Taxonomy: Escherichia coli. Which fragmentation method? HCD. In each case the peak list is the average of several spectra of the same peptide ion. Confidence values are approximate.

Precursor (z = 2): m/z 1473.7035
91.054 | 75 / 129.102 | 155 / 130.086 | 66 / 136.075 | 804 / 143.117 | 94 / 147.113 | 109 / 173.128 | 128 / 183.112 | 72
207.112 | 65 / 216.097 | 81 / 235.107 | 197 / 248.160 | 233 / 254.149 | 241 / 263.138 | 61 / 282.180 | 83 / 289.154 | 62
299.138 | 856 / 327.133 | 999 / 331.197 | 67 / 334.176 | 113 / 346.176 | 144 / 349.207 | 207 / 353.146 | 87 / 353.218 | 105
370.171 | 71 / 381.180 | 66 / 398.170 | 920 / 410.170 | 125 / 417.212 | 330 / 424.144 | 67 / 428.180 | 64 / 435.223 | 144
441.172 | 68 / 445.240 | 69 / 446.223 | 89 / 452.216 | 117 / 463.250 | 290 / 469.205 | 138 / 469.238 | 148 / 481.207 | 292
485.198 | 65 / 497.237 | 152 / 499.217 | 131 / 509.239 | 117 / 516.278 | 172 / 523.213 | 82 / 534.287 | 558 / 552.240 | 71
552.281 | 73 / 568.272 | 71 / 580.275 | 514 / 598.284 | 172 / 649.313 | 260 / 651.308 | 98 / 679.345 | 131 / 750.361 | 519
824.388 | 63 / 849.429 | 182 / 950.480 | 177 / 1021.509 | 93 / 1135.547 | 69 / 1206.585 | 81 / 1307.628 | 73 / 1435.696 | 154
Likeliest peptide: YAVTVANDGTVTM(+15.99)ATGATANATVTDANTTK (prob. 0.99)
Molecular formula: C121H200N34O49S | Bonds covered: 17 of 29 | Species: Escherichia coli | Order not shown by the fragments: Y1-A2, A6-T15, G16-A17, D25-A26
Labelled peaks: y1-H2O 129.102; y1-NH3 130.086; imm(Y) 136.075; y1 147.113; a2 207.112; int NT 216.097; b2 235.107; y2 248.160; y3-H2O 331.197; b3 334.176; y3 349.207; b4-H2O 417.212; b4 435.223; y4-H2O 445.240; y4-NH3 446.223; y4 463.250; b5-H2O 516.278; b5 534.287; y6 649.313; y7 750.361; y8 849.429; y9 950.480; y10 1021.509; y11 1135.547; y12 1206.585; y13 1307.628; y15 1435.696